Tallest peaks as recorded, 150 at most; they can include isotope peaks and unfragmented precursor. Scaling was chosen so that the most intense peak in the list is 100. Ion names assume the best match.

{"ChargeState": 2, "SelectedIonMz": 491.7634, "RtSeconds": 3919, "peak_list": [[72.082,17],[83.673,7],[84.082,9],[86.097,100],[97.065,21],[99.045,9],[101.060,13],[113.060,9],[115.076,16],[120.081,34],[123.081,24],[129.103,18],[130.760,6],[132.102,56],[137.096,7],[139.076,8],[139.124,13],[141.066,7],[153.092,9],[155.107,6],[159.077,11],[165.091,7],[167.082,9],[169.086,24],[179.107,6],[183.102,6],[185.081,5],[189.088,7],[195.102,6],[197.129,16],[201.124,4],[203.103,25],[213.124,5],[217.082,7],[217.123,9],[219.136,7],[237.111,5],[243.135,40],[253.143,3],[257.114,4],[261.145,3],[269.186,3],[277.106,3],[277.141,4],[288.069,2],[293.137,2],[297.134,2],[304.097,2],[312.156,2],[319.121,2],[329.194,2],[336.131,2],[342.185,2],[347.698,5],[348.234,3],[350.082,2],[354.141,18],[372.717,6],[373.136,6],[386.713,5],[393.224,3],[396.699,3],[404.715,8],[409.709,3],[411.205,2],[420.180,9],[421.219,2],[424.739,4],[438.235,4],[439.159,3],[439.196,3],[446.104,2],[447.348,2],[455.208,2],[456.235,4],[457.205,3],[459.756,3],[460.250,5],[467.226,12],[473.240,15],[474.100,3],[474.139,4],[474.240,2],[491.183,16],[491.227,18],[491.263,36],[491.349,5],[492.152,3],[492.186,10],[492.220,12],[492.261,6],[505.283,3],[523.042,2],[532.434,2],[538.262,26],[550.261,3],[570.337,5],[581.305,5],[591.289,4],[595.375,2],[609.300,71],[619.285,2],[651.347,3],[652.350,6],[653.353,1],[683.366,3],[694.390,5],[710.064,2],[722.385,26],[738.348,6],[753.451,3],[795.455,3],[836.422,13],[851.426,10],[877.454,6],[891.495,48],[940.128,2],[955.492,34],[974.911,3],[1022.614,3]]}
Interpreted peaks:
  86.10 immonium L/I
  132.10 y1+
  189.09 a2+
  217.08 b2+
  243.14 y2-H2O+
  261.15 y2+
  336.13 b3-H2O+
  354.14 b3+
  393.22 internal HLAA
  467.23 b4+
  538.26 b5+
  581.31 a6+
  591.29 b6-H2O+
  609.30 b6+
  694.39 a7+
  722.39 b7+
  851.43 b8+
Matches:
1. SEHLAAIEI - very strong, 99%
Theoretical neutral mass: 981.5131 Da | Explained intensity: 34% | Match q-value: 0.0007 | Precursor neutral mass: 981.512 Da | Order not shown by the fragments: S1-E2

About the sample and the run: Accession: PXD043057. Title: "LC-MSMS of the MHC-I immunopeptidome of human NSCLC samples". The origin of the sample is Homo sapiens. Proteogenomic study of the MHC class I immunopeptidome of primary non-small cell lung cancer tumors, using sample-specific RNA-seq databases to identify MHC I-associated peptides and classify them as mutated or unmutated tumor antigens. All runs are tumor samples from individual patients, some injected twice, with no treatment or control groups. The sample: material: lung tumor tissue; clinical group: non-small cell lung carcinoma; extract: MHC class I immunoprecipitation (W6/32), eluted peptides. Note that the peptides were measured with no protease digestion. Note that the instrument was orbitrap.